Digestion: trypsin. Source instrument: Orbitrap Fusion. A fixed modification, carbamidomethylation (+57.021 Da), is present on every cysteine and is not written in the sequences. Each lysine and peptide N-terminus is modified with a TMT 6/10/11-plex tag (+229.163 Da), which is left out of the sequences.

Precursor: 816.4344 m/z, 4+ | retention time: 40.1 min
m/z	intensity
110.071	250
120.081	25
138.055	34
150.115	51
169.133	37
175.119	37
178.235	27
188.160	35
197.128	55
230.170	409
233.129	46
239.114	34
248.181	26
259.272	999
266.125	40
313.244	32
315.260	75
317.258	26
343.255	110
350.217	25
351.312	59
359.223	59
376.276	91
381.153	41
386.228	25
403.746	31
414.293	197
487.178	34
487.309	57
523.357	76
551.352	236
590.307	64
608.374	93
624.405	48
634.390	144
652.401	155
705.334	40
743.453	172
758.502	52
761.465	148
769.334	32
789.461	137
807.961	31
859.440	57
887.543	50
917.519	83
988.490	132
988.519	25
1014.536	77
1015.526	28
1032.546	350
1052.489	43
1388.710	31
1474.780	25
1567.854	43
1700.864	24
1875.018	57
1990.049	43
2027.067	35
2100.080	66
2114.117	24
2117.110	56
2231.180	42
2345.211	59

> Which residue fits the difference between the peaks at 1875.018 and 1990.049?
Peak-to-peak difference 115.031; matches aspartate (D), residue mass 115.027.

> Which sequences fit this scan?
IAHTHQDLQDEEKEQDEKPVVS (prob. 0.99)

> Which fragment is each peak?
758.502 -> y5, 887.543 -> y6, 1875.018 -> y12, 1990.049 -> y13, 2231.180 -> y15, 343.255 -> b1, 414.293 -> b2, 551.352 -> b3, 652.401 -> b4, 789.461 -> b5, 917.519 -> b6, 1032.546 -> b7, 1388.710 -> b10, 2100.080 -> y14-H2O, 634.390 -> b4-H2O, 386.228 -> b5-H2O++, 1014.536 -> b7-H2O, 1015.526 -> b7-NH3, 315.260 -> a1, 523.357 -> a3, 624.405 -> a4, 761.465 -> a5, 381.153 -> int(HQD), 110.071 -> H immonium, 230.170 -> whole tag

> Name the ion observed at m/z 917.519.
Ion b6 is the peak at m/z 917.519: the first 6 residues (IAHTHQ), charge 1+.

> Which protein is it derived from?
Uncharacterized protein YpjQ (ypjQ, P54173), residues 156 to 177.

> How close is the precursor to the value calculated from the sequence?
0.0 ppm, based on a calculated m/z of 816.4344.